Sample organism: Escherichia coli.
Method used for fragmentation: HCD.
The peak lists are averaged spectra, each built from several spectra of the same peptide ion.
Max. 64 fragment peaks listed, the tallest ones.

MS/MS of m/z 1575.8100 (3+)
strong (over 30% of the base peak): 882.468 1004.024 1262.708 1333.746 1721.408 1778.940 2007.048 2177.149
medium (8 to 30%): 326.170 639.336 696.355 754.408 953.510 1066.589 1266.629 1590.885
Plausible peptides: {"VSFSYDGNTVTLPVEIAEGLTAGQVGLPMGMSGIAPVLAGAHLEDLK": "90%"}
PTMs: none
Formula: C210H338N52O67S2
Calculated monoisotopic mass: 4724.4081 Da
Matched intensity: 93%
Protein: NADH-quinone oxidoreductase subunit G (nuoG, P33602)
Protein positions: 858-904
Interpreted peaks: 326.170 = int. PVE, 639.336 = int. PVEIAE, 754.408 = y6, 882.468 = y8, 953.510 = y9, 1004.024 = y20^2+, 1066.589 = y10, 1262.708 = y12, 1333.746 = y13, 1590.885 = y16, 1721.408 = y35^2+, 1778.940 = y18, 2007.048 = y20, 2177.149 = y22